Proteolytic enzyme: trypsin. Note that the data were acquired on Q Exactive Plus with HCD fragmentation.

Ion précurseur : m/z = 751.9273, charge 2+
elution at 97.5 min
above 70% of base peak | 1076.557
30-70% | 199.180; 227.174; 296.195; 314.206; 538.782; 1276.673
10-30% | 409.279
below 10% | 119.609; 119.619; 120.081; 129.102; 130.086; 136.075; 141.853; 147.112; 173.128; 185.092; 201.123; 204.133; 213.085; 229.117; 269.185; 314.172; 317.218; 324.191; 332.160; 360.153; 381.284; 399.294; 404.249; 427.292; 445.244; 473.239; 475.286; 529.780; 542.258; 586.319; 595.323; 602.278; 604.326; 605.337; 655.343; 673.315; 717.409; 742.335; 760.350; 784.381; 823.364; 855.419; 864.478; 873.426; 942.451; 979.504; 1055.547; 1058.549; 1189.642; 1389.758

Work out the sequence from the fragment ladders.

The precursor is at m/z 751.9273, its charge is 2+, and its neutral mass is 1501.840 Da.

y fragments, read from the C-terminus, starting with one water and one proton (19.018):
y1 147.112: +128.094 = K
y2 204.133: +57.021 = G
y3 317.218: +113.085 = L/I
y4 404.249: +87.031 = S
y5 475.286: +71.037 = A
y6 604.326: +129.040 = E
y7 717.409: +113.083 = L/I
y8 864.478: +147.069 = F
y9 979.504: +115.026 = D
y10 1076.557: +97.053 = P
y11 1189.642: +113.085 = L/I
y12 1276.673: +87.031 = S
y13 1389.758: +113.085 = L/I
Step from the last y ion to MH+: 113.09 = L/I

Reading from the N-terminal end, the b series starts at a proton (1.007):
b2 227.174: +226.167 = tentatively L/I + L/I
b3 314.206: +87.032 = S
b4 427.292: +113.086 = L/I

Matched peptide: LLSLPDFLEASIGK. Calculated mass: 1501.839 Da. Caveat: nothing in these steps tells L from I.

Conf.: 99%
Identified fragments: y10 1076.557, a2 199.180, b3-H2O 296.195, b3 314.206, b2 227.174, y12 1276.673, y10++ 538.782, b4-H2O 409.279, internal-LS-CO 173.128, y8 864.478, y5 475.286, y9 979.504, y6 604.326, y4 404.249, y11++ 595.323, y11 1189.642, internal-PDFLEA 673.315, internal-LS 201.123, y7 717.409, a4 399.294, y2 204.133, internal-PD 213.085, internal-PDFLE 602.278, internal-PDF 360.153, internal-LPDF 473.239, y3 317.218, y10-H2O 1058.549, b4 427.292, imm. F 120.081, y1 147.112, y13 1389.758, y1-H2O 129.102, y6-H2O 586.319, internal-PD-CO 185.092, y10-H2O++ 529.780, y1-NH3 130.086